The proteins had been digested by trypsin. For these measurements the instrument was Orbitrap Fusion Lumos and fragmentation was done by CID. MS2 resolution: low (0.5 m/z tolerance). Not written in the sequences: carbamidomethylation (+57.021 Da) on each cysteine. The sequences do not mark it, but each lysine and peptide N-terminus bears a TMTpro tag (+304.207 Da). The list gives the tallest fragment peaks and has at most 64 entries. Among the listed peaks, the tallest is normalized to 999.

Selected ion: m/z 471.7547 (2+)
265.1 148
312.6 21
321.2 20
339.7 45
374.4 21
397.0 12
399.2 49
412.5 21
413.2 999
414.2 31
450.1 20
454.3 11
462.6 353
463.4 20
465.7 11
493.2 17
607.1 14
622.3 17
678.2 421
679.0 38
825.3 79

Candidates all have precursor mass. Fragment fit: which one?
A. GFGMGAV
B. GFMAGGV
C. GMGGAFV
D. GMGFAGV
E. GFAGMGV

Which one? C, GMGGAFV.

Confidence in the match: 98%
Peaks accounted for: 265.1 -> y2, 462.6 -> precursor-H2O++, 678.2 -> b5, 679.0 -> b5 13C, 825.3 -> b6